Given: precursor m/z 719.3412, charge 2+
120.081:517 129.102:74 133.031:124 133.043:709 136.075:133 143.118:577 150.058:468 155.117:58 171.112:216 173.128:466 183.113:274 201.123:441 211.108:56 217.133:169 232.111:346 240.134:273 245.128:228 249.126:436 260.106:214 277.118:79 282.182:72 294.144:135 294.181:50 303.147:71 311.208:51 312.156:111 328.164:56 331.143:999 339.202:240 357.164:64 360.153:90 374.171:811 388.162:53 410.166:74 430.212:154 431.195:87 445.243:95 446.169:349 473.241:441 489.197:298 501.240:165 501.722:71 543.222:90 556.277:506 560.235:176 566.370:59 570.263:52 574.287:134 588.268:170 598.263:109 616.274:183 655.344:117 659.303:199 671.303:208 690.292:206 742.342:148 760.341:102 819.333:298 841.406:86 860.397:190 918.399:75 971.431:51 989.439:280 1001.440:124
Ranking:
* GIC[Carbamidomethyl]VADPFEVTVM, probability 0.99
Modifications: carbamidomethylation on C3
Formula: C63H100N14O20S2
Calculated mass: 1436.6680 Da
From protein: Complement C3 (C3, P01024)
Protein positions: 814-826
Organism: Homo sapiens
Precursor neutral mass: 1436.668 Da
Fragment assignments: 120.08 (immonium F); 133.04 (immonium C(cam)); 143.12 (a2); 150.06 (y1); 171.11 (b2); 249.13 (y2); 303.15 (a3); 331.14 (b3); 360.15 (internal DPF); 374.17 (internal PFE); 430.21 (b4); 431.20 (internal ADPF); 446.17 (internal C[Carbamidomethyl]VAD); 473.24 (internal PFEV); 489.20 (internal DPFE); 574.29 (internal PFEVT); 598.26 (b6-H2O); 616.27 (b6); 860.40 (b8); 971.43 (b9-H2O); 989.44 (b9)

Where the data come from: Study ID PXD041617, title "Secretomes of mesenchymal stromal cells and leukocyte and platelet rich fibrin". The sample analysed here came from Homo sapiens. Proteolytic enzyme: trypsin. Spectra were acquired by HCD fragmentation; the instrument was LTQ Orbitrap Elite.